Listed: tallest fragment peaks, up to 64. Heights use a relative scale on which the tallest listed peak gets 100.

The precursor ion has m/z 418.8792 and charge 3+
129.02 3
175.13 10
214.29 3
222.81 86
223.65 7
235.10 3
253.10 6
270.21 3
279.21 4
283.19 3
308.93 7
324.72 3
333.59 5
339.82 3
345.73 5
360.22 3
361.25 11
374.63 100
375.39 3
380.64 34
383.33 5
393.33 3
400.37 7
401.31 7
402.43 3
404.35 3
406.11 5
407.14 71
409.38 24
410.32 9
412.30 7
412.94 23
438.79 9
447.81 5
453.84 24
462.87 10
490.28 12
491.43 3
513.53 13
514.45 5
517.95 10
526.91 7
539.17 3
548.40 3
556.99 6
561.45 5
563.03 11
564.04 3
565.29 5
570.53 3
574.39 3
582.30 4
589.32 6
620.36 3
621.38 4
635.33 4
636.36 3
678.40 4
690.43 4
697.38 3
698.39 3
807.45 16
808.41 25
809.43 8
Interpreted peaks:
175.13	y1
361.25	y2
490.28	y3
589.32	y4
690.43	y5
462.87	y7++
526.91	y8++
380.64	y9+++
565.29	b5
283.19	b5++
222.81	b6+++
453.84	y7-H2O++
517.95	y8-H2O++
438.79	b8-H2O++
412.94	p-H2O+++
491.43	y3 isotope
First choice: DSKPHTVEWR - 99%
Modifications: none
Theoretical neutral mass: 1253.6153 Da
Precursor error: +0.4 ppm
Explained intensity: 37%
Bonds covered: 8 of 9
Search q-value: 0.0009
Measured neutral mass: 1253.616 Da

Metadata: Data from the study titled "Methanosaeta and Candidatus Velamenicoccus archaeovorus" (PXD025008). Sample conditions: run type: fraction series; organism: Methanosaeta and Candidatus Velamenicoccus archaeovorus (enrichment culture); material: cells; medium: methanogenic medium with limonene as carbon source; fraction: gel slice 10. Digestion enzyme: trypsin. The instrument in this experiment was LTQ Orbitrap Velos; ions were fragmented by CID. Expect fragment mass errors of up to 0.5 m/z.